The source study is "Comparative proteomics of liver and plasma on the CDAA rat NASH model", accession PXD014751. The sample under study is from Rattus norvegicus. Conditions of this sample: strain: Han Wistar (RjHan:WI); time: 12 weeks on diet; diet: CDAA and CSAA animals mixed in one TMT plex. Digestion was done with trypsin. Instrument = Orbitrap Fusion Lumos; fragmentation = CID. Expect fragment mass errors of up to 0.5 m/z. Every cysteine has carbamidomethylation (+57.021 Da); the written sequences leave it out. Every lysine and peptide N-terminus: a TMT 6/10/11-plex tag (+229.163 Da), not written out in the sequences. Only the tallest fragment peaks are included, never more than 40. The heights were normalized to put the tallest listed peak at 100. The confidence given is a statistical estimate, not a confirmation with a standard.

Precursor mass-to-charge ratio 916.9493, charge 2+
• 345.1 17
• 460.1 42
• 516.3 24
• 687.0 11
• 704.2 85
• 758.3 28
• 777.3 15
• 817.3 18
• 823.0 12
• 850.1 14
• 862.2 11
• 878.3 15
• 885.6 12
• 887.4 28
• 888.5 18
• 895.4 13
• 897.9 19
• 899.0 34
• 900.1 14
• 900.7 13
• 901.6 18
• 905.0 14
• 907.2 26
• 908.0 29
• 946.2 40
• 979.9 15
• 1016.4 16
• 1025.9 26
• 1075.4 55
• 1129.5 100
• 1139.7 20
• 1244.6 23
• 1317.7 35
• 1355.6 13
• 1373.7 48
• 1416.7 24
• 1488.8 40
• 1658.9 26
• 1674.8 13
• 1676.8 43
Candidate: DDEDLEELEVLER, 0.99
Elemental formula: C74[13C]4H126N17[15N]O32; Calculated mass: 1831.8890 Da; Share of listed intensity explained: 64%; Protein's organism: Rattus norvegicus; Observed mass: 1831.884 Da
Peak identities:
  1129.5 y9
  704.2 b4
  1075.4 b7
  1373.7 y11
  460.1 b2
  1488.8 y12
  946.2 b6
  1317.7 b9
  908.0 parent-H2O++
  887.4 y7
  758.3 y6
  516.3 y4
  1416.7 b10
  1244.6 y10
  817.3 b5
  888.5 y7 M+1
  345.1 b1
  1016.4 y8
  1355.6 y11-H2O